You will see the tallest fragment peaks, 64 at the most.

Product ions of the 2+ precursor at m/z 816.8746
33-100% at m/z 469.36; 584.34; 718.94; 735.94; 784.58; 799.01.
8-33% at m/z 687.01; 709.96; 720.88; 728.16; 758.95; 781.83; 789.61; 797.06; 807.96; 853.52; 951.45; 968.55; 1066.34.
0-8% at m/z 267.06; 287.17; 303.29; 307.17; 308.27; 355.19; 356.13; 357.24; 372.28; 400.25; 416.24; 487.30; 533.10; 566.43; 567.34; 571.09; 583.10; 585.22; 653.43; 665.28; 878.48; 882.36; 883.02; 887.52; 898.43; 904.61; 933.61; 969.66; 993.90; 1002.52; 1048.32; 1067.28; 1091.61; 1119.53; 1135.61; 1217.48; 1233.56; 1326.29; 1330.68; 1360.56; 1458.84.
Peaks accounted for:
b1 287.17
y2 303.29
b2 400.25
y3 416.24
b3-H3PO4 or y4-H2O 469.36
y4 487.30
b4-H3PO4 566.43
y5 584.34
y5 13C 585.22
y6-H3PO4 653.43
b6-H3PO4 784.58
precursor-H2O++ 807.96
b6 882.36
y7 898.43
b7-H3PO4 or y8-H2O 951.45
y9-H3PO4 968.55
y9-H3PO4 13C 969.66
y9 1066.34
y9 13C 1067.28
b9-H3PO4 1119.53
y10-H3PO4 1135.61
b9 1217.48
b10 1330.68
b11-H3PO4 1360.56
Plausible peptides:
- (tmt)-GLS(ph)PAM(ox)S(ph)PALQR - 99%
Molecular formula: C60[13C]4H112N17[15N]O25P2S; Calculated monoisotopic mass: 1631.7347 Da; Error: -0.0 ppm; Share of listed intensity explained: 37%; Bonds covered: 9 of 11; Protein match: Splicing factor ESS-2 homolog (ESS2, Q96DF8); Location: 389-400; Neutral mass: 1631.735 Da; Order taken from the database: P4-A5, Q11-R12

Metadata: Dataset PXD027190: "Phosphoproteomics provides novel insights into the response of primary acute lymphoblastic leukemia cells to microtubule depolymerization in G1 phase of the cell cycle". The biological source of the sample is Homo sapiens. Recorded for this sample: strain: ALL-5 primary acute lymphoblastic leukemia cells; material: cells (G1 phase, elutriated); health: acute lymphoblastic leukemia; medium: Iscove's Modified Dulbecco's Medium with supplements; extract: phosphopeptide enriched (TiO2 and Fe-NTA). Protein cleavage by trypsin. Data acquired on Orbitrap Fusion Lumos. Fragment m/z values are accurate only to about 0.5.